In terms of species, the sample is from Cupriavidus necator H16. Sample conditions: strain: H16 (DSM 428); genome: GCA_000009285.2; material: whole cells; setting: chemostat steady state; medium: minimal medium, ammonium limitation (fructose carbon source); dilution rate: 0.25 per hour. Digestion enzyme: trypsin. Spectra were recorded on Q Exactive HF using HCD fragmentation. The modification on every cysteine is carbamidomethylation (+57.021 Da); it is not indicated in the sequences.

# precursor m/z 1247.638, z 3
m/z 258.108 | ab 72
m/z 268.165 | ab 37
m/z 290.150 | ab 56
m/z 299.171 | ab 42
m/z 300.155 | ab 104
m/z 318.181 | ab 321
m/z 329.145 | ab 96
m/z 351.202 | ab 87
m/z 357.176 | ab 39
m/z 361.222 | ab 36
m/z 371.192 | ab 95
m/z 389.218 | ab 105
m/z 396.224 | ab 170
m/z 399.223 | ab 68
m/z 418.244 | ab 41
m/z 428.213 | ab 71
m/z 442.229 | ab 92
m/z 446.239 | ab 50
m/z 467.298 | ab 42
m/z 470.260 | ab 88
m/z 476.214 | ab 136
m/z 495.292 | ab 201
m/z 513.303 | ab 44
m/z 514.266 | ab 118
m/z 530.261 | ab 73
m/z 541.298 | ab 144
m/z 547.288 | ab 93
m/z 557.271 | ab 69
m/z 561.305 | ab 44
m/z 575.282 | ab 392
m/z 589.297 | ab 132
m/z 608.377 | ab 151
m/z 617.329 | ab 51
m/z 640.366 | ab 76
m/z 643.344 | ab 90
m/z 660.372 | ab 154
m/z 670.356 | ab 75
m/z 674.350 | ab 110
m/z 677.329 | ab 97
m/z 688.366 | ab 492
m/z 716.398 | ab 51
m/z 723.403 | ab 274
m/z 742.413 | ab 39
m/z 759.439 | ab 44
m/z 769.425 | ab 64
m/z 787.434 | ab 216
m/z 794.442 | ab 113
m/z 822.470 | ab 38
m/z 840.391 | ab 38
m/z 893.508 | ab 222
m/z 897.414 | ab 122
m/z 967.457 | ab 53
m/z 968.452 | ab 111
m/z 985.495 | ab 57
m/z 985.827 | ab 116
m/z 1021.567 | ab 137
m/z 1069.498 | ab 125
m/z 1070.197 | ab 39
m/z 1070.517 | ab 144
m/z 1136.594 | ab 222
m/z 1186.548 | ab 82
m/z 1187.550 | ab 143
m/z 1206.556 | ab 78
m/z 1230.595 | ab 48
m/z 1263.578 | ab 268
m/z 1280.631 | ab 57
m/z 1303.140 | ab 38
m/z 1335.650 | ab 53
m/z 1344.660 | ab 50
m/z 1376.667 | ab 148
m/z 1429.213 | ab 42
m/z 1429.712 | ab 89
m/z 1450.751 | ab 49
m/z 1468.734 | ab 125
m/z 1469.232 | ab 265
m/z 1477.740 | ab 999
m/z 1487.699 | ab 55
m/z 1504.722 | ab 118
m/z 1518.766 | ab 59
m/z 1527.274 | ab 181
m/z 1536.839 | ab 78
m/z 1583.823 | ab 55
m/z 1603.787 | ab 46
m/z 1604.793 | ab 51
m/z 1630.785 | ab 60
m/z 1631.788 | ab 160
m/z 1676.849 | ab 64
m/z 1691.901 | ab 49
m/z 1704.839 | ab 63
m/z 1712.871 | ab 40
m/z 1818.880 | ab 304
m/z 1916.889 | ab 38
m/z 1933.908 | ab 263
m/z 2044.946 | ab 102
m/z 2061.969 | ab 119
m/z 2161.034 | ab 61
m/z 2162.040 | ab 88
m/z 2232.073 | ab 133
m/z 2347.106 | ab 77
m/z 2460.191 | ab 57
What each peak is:
1477.740: y27^2+
688.366: b7
575.282: b6
318.181: b3
1818.880: y16
1263.578: y11
1469.232: y27-17^2+
1933.908: y17
787.434: b8
495.292: internal-PGLQV
1527.274: y28^2+
396.224: internal-PGLQ
660.372: a7
608.377: internal-PGLQVL
1376.667: y12
476.214: y8-17^2+
2232.073: y20
1069.498: y9
1468.734: y27-18^2+
897.414: y7
2061.969: y18
514.266: y4
1504.722: y13
968.452: y8
389.218: b4
300.155: internal-GEI
2044.946: y18-17
677.329: y5
329.145: internal-AAGE
371.192: internal-AGEI
547.288: a6
1429.712: y26^2+ isotope
2162.040: y19 isotope
351.202: y3
1206.556: y10
2347.106: y21
670.356: b7-18
258.108: internal-AGE
557.271: b6-18
399.223: internal-GEIV
1676.849: y31^2+
769.425: b8-18
1704.839: y15
2161.034: y19
1518.766: y28-17^2+
2460.191: y22
290.150: internal-FAA
1583.823: y29^2+
1487.699: y13-17
1335.650: y24-17^2+
967.457: y17^2+
1604.793: y14 isotope
446.239: b5
1230.595: y22^2+
1603.787: y14
759.439: a8
299.171: internal-GLQ
1429.213: y26^2+
418.244: a5
1916.889: y17-17
840.391: y6
268.165: internal-PGL
361.222: a4
First choice: VFAAGEIVPGLQVLDAVQN(+0.98)NTVQIGHTAGYYYFGK
Reliability: 65%
Runners-up: VFAAGEIVPGLQVLDAVQN(+0.98)NTVQLGHTAGYYYFGK (confidence 25%); VFAAGEIVPGLQVLDAVQNN(+0.98)TVQIGHTAGYYYFGK (confidence 10%)
Observed mass: 3739.892 Da